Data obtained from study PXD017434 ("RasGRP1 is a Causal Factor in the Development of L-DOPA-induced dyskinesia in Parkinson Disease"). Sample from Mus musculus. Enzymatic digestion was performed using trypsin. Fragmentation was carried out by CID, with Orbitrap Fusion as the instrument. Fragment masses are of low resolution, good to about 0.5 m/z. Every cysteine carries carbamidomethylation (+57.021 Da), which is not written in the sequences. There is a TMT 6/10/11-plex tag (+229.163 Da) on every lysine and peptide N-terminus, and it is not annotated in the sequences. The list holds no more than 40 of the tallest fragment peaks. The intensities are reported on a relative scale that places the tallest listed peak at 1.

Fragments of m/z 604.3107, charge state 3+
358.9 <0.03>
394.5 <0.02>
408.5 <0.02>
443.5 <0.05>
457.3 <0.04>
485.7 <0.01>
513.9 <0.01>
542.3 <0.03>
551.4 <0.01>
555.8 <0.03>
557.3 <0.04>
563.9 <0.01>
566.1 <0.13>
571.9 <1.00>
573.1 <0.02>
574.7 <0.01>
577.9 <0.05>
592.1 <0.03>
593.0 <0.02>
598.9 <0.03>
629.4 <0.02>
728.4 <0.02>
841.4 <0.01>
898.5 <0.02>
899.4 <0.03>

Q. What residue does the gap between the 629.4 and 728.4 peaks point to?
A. A residue mass of 99.1, that of valine (V), matches the observed gap of 99.0.

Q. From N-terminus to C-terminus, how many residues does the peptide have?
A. It has 13 residues.

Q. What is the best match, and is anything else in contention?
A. RFS[+79.9663]NVGLVHTSER
Estimated probability: 0.99

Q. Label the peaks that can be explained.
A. b4-H3PO4^2+ (358.9), b5-H3PO4^2+ (408.5), b5^2+ (457.3), b7^2+ (542.3), parent-H3PO4^3+ (571.9), b8^2+ (592.1), y5 (629.4), y6 (728.4), y8 (898.5)

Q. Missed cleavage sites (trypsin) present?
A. Yes: after R1 (1 in all).

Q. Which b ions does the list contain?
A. b5, b7 and b8.

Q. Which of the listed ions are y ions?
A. y5, y6 and y8.

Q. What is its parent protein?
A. SRC kinase signaling inhibitor 1 (Srcin1, Q9QWI6), residues 77 to 89.